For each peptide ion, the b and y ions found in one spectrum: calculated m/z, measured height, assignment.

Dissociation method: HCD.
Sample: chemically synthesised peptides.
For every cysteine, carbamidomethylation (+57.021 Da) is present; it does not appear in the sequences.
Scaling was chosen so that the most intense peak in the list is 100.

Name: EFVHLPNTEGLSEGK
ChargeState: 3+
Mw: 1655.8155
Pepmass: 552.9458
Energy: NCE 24
         ProductMz  RelativeIntensity              label
--------------------------------------------------------
           147.113                  2                 y1
           204.134                 10                 y2
           267.150                  2               y5^2
           277.118                  3                 b2
           295.661                  2               y6^2
           333.177                  4                 y3
           410.706                  8               y8^2
           419.216                  2               b7^2
           420.209                 26                 y4
           469.740                  4               b8^2
           513.246                  3                 b4
           516.254                 22              y10^2
           533.293                  9                 y5
           534.261                  3               b9^2
           562.772                  2              b10^2
           572.796                  1              y11^2
           590.314                100                 y6
           626.330                  8                 b5
           641.325                  2              y12^2
           690.859                  7              y13^2
           719.357                 21                 y7
           764.394                  2              y14^2
           820.405                 14                 y8
           837.425                  5                 b7
           934.448                  2                 y9
           938.473                  3                 b8
          1031.500                  2                y10
          1124.537                  2                b10
END

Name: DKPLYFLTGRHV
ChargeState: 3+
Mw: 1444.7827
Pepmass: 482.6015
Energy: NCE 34
         ProductMz  RelativeIntensity              label
--------------------------------------------------------
           118.086                 20                 y1
           244.129                 14                 b2
           255.145                 43                 y2
           285.161                 15               y5^2
           341.703                  7               y6^2
           411.246                  4                 y3
           415.238                  5               y7^2
           454.266                  8                 b4
           468.268                 37                 y4
           496.769                  9               y8^2
           553.311                  9               y9^2
           569.315                100                 y5
           601.838                 26              y10^2
           617.329                 16                 b5
           682.399                 44                 y6
           764.398                 10                 b6
           829.468                 24                 y7
           877.482                  1                 b7
           992.531                 22                 y8
          1105.615                  4                 y9
END

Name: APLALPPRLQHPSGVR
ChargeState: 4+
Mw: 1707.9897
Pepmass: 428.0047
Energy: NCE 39
         ProductMz  RelativeIntensity              label
--------------------------------------------------------
           169.097                 19                 b2
           175.119                 61                 y1
           258.150                 24               y5^2
           282.181                 18                 b3
           331.209                 10                 y3
           415.239                 12              y11^3
           418.241                 37                 y4
           515.294                 33                 y5
           573.828                 30              y10^2
           622.355                100              y11^2
           652.353                  6                 y6
           678.897                 12              y12^2
           714.415                 22              y13^2
           770.957                  7              y14^2
           780.411                  3                 y7
           893.495                  7                 y8
END

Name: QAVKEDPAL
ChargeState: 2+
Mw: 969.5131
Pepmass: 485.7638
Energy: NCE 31
         ProductMz  RelativeIntensity              label
--------------------------------------------------------
           132.102                100                 y1
           200.103                 22                 b2
           203.139                 20                 y2
           299.171                 12                 b3
           300.192                 68                 y3
           384.698                  7               b7^2
           415.219                  7                 y4
           420.217                 15               b8^2
           556.309                  2                 b5
           671.336                 22                 b6
           672.356                 32                 y6
           768.389                  5                 b7
           771.425                 37                 y7
           839.426                 22                 b8
           842.462                 15                 y8
END

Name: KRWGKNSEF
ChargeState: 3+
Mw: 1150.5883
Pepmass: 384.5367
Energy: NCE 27
         ProductMz  RelativeIntensity              label
--------------------------------------------------------
           166.086                100                 y1
           285.203                  2                 b2
           328.703                  3               b5^2
           385.725                  6               b6^2
           429.241                 13               b7^2
           493.762                 55               b8^2
           512.254                  5               y8^2
           528.304                  7                 b4
           656.399                  6                 b5
           681.320                  1                 y6
           770.442                  4                 b6
END

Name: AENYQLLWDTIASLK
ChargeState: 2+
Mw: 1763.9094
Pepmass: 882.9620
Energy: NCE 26
         ProductMz  RelativeIntensity              label
--------------------------------------------------------
           147.113                  7                 y1
           201.087                 13                 b2
           260.197                  7                 y2
           315.130                 36                 b3
           347.229                 19                 y3
           418.266                 18                 y4
           478.193                 22                 b4
           531.350                  6                 y5
           606.252                 16                 b5
           644.369                  2              y11^2
           719.336                 26                 b6
           725.901                  3              y12^2
           747.425                 40                 y7
           782.922                  3              y13^2
           832.420                 17                 b7
           933.504                100                 y8
          1018.499                  5                 b8
          1046.588                 86                 y9
          1133.526                  2                 b9
          1159.672                 57                y10
          1234.574                  1                b10
          1287.731                 31                y11
          1418.695                  2                b12
          1450.794                  8                y12
          1564.837                  3                y13
END

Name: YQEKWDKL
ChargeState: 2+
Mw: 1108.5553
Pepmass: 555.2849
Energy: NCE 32
         ProductMz  RelativeIntensity              label
--------------------------------------------------------
           132.102                 14                 y1
           260.197                 39                 y2
           292.129                 84                 b2
           375.224                 17                 y3
           421.172                 21                 b3
           473.753                 17               y7^2
           489.738                 16               b7^2
           549.267                  5                 b4
           561.303                 33                 y4
           689.398                 27                 y5
           735.346                 13                 b5
           818.441                100                 y6
           850.373                 36                 b6
           946.499                 22                 y7
           978.468                  7                 b7
END

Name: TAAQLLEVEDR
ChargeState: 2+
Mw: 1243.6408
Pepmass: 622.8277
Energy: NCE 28
         ProductMz  RelativeIntensity              label
--------------------------------------------------------
           173.092                 48                 b2
           175.119                  7                 y1
           244.129                 22                 b3
           290.146                 10                 y2
           372.188                 40                 b4
           419.188                 18                 y3
           485.272                 22                 b5
           501.267                  7               y8^2
           518.257                 22                 y4
           536.785                 15               y9^2
           647.299                 55                 y5
           760.384                100                 y6
           873.468                 97                 y7
          1001.526                 29                 y8
          1072.563                 37                 y9
END

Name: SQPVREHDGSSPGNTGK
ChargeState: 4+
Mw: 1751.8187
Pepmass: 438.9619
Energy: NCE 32
         ProductMz  RelativeIntensity              label
--------------------------------------------------------
           147.113                 22                 y1
           204.134                 40                 y2
           216.098                100                 b2
           287.153                 78               y6^2
           305.182                 41                 y3
           419.225                 26                 y4
           475.228                 11               b8^2
           476.246                 78                 y5
           503.739                 20               b9^2
           513.250                 22              y15^3
           547.255                 25              b10^2
           573.299                 65                 y6
           590.771                 19              b11^2
           660.331                  9                 y7
           804.385                  5                 y9
           834.422                  7                 b7
           919.412                 10                y10
           949.449                  7                 b8
END

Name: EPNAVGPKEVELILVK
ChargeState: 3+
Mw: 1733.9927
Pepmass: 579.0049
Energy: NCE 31
         ProductMz  RelativeIntensity              label
--------------------------------------------------------
           147.113                 17                 y1
           246.181                 17                 y2
           359.265                 16                 y3
           472.349                  9                 y4
           535.845                  6               y9^2
           584.371                 13              y10^2
           585.433                 14                 y5
           612.882                100              y11^2
           662.416                 41              y12^2
           697.935                 19              y13^2
           714.476                 26                 y6
           754.956                 25              y14^2
           803.482                  3              y15^2
           813.544                 15                 y7
           942.587                 13                 y8
          1070.682                  4                 y9
          1224.756                  2                y11
END

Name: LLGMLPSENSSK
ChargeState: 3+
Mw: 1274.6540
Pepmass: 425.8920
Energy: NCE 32
         ProductMz  RelativeIntensity              label
--------------------------------------------------------
           147.113                 25                 y1
           227.175                 40                 b2
           234.145                  5                 y2
           284.197                100                 b3
           321.177                  8                 y3
           374.677                 48               y7^2
           415.237                 45                 b4
           435.220                 24                 y4
           528.321                 16                 b5
           564.262                 18                 y5
           651.294                 39                 y6
           748.347                 48                 y7
           861.431                  6                 y8
END